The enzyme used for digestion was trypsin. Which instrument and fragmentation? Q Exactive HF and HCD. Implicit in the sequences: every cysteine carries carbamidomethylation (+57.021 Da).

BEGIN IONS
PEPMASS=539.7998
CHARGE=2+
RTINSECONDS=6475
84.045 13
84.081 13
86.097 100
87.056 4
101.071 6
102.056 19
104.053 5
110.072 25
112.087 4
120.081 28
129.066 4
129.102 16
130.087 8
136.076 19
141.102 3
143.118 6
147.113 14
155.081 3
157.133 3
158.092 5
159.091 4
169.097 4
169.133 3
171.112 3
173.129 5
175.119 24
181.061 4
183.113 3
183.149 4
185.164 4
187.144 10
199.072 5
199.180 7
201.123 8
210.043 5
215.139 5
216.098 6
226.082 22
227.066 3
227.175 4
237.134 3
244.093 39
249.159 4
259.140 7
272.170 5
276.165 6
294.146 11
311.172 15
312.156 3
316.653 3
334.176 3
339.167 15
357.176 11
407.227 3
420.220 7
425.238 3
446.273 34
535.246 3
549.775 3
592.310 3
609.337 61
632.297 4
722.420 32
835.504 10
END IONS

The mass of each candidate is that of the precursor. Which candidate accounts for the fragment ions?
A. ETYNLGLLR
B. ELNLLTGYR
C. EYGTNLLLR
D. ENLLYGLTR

D, sequence ENLLYGLTR.

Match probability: 99%
Matched peaks:
86.10 imm. L/I
609.34 y5+
244.09 b2+
446.27 y4+
722.42 y6+
175.12 y1+
226.08 b2-H2O+
102.06 a1+
136.08 imm. Y
339.17 b3-H2O+
84.05 imm. E-H2O
357.18 b3+
835.50 y7+
187.14 int LT-CO
199.18 int LL-CO
259.14 y2-NH3+
276.17 y2+
143.12 int GL-CO
216.10 a2+
215.14 int LT
158.09 y1-NH3+
112.09 imm. R-NH3
227.18 int LL
87.06 imm. N
171.11 int GL
227.07 b2-NH3+
592.31 y5-NH3+
334.18 int LYG